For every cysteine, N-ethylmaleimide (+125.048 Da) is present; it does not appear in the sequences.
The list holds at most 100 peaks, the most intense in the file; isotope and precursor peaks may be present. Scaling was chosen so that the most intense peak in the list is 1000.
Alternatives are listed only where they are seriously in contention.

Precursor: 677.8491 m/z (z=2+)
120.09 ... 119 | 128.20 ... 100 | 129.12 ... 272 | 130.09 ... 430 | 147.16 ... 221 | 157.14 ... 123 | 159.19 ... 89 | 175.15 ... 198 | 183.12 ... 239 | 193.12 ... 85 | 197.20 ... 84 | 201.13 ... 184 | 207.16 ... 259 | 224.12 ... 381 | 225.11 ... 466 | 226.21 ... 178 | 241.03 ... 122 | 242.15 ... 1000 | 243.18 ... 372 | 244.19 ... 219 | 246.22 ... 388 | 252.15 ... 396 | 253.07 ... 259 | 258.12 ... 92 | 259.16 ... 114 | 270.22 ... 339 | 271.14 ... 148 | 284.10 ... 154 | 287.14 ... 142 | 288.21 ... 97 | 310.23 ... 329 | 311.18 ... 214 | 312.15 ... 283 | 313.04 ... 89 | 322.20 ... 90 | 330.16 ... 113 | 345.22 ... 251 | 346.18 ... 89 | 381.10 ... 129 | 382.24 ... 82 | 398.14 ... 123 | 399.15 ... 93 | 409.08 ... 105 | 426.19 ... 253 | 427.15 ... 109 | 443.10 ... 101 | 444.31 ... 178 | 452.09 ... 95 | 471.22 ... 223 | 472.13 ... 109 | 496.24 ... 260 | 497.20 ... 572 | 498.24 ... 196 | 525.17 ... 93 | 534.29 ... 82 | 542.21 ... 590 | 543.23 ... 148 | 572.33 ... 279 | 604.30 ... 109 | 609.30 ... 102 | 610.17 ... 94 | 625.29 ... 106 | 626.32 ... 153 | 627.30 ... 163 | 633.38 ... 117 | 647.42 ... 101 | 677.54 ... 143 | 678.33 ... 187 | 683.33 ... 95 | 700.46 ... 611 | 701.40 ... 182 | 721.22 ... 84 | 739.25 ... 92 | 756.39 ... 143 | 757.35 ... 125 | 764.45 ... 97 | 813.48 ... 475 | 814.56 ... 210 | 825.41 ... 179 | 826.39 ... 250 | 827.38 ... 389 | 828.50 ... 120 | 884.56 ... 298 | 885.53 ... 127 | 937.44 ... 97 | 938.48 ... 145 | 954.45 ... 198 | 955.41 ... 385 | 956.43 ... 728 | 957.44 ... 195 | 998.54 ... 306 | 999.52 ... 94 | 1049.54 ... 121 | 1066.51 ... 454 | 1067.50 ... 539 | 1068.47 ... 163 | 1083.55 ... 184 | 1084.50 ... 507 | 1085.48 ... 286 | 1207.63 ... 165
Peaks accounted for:
175.15 → y1
246.22 → y2
345.22 → y3
444.31 → y4
572.33 → y5
700.46 → y6
813.48 → y7
884.56 → y8
998.54 → y9
471.22 → b3
542.21 → b4
157.14 → y1-H2O
525.17 → b4-NH3
201.13 → a1
443.10 → a3 or y8^2
543.23 → b4+i
701.40 → y6+i
814.56 → y7+i
885.53 → y8+i
999.52 → y9+i
Top candidate: CQNALQQVVAR
Confidence in the match: 99%
Modified residues: only the fixed ones | Elemental formula: C56H95N19O18S | Monoisotopic mass: 1353.6823 Da | Error: +1.0 ppm | Intensity explained: 23% | Bond coverage: 9 of 10 | Residues whose order the peaks leave open: C1-Q2

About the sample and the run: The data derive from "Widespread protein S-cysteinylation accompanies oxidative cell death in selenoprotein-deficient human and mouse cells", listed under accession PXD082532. The study covers Homo sapiens and Mus musculus. Experimental condition: extract: in-gel tryptic digest. Protein cleavage by trypsin. The spectra come from Orbitrap Fusion Lumos, and fragmentation was by HCD. The fragment scans are low resolution (about ±0.5 m/z).